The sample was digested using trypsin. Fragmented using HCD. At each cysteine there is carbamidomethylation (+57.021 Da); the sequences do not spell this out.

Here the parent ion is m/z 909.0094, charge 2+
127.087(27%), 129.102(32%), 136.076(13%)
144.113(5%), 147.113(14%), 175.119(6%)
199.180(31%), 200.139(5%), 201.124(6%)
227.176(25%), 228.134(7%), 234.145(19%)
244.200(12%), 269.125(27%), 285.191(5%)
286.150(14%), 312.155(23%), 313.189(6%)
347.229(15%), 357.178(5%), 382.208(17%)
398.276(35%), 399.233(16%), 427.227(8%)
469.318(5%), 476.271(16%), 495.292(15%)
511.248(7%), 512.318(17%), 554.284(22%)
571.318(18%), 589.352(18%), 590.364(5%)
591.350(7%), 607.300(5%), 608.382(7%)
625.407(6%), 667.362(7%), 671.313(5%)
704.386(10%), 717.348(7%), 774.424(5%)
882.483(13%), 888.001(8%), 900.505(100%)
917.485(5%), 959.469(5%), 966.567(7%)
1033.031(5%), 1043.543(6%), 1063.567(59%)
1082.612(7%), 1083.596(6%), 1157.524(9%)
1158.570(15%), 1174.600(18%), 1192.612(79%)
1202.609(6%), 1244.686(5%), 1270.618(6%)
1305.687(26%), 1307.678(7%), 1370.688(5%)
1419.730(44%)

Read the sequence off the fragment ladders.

Precursor m/z 909.0094, charge 2+, neutral mass 1816.004 Da.

y series, C-terminal residue first, counted from water plus a proton (19.018):
y1 147.113: +128.095 = K
y2 234.145: +87.032 = S
y3 347.229: +113.084 = L/I
y4 476.271: +129.042 = E
y5 589.352: +113.081 = L/I
y6 704.386: +115.034 = D
y8 900.505: +196.119 = a gap that could be P + V
y9 1063.567: +163.062 = Y
y10 1192.612: +129.045 = E
y11 1305.687: +113.075 = L/I
y12 1419.730: +114.043 = N
End of the y ladder to MH+: 397.28 = residues not identified by this step

b ladder (N-terminus first), start = proton (1.007):
b? 398.276: +397.269 = residues not identified by this step
b? 512.318: +114.042 = N
b? 625.407: +113.089 = L/I

From these steps alone: {397.269}NLEY{196.119}DLELSK. Any L could be I.

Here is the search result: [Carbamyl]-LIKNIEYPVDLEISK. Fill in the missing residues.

[Carbamyl]-LIK weighs 397.269, for the gap of 397.269.
PV weighs 196.121, for the gap of 196.119.
Peptide mass: 1815.998 Da (calculated).

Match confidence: high
Fragment ions:
147.113	y(1)
234.145	y(2)
347.229	y(3)
476.271	y(4)
589.352	y(5)
704.386	y(6)
900.505	y(8)
1063.567	y(9)
1192.612	y(10)
1305.687	y(11)
1419.730	y(12)
774.424	y(13)(2+)
398.276	b(3)
512.318	b(4)
625.407	b(5)
882.483	y(8)-18
1174.600	y(10)-18
495.292	b(4)-17
608.382	b(5)-17
129.102	a(1)
200.139	internal-NI-28
201.124	internal-IS
228.134	internal-NI
312.155	internal-PVD
357.178	internal-NIE
554.284	internal-PVDLE
667.362	internal-PVDLEI
136.076	Imm-Y